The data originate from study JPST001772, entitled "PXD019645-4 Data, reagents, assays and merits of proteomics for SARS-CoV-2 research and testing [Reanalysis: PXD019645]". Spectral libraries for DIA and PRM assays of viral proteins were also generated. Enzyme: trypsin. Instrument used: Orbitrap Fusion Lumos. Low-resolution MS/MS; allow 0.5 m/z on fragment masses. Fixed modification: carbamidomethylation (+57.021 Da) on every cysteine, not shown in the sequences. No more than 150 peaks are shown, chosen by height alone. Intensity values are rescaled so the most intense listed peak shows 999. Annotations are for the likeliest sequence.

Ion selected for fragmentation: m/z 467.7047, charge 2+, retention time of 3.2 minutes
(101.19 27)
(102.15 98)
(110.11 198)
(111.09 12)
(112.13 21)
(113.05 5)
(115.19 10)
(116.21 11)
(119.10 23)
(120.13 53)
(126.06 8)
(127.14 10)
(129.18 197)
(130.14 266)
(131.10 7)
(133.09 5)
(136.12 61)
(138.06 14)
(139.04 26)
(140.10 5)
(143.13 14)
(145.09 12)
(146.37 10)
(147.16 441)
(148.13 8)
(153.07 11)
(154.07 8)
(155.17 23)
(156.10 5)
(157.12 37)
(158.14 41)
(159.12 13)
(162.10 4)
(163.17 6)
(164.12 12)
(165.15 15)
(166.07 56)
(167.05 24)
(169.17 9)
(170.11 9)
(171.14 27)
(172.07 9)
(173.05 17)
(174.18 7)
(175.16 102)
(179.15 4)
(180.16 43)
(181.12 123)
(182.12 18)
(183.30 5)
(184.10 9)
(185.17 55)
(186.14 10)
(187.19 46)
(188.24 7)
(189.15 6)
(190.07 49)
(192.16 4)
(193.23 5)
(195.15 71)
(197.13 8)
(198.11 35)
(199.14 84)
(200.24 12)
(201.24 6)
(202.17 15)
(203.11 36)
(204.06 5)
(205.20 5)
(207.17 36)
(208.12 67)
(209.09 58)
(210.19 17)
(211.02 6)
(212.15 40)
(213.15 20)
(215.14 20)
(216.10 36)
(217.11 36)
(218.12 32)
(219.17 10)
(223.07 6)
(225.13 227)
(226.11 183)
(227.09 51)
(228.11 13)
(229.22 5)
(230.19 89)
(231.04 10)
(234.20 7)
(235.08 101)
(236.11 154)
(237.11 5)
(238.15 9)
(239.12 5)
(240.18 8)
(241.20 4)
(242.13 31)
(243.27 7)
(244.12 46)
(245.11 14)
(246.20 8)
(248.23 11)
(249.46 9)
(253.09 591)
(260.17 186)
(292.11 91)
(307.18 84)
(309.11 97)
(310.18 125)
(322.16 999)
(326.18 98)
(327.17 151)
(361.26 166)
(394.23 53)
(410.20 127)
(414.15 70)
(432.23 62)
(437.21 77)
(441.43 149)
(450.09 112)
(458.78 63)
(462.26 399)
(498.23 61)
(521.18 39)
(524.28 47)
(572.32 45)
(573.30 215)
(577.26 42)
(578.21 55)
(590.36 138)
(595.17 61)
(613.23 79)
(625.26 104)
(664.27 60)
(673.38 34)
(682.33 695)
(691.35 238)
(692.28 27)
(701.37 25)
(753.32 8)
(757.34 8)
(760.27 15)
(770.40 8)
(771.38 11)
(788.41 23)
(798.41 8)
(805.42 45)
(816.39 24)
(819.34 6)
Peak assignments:
| m/z | ion |
|---|---|
| 110.11 | imm H |
| 120.13 | imm F |
| 157.12 | y1-18 |
| 158.14 | y1-17 |
| 175.16 | y1 |
| 225.13 | a2 |
| 235.08 | b2-18 |
| 236.11 | b2-17 |
| 253.09 | b2 |
| 292.11 | b3-18 |
| 307.18 | b6^2+ |
| 310.18 | b3 |
| 322.16 | y2 |
| 410.20 | y7^2+ |
| 437.21 | y3 |
| 498.23 | b5 |
| 524.28 | y4 |
| 595.17 | b6-18 |
| 613.23 | b6 |
| 625.26 | y5 |
| 664.27 | y6-18 |
| 682.33 | y6 |
Candidates, best first:
  DHGTSDFR (0.99)
Theoretical neutral mass: 933.3941 Da
Precursor error: +0.8 ppm
Share of listed intensity explained: 42%
Backbone bonds with an ion: 7 of 7
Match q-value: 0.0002
Residues whose order the peaks leave open: none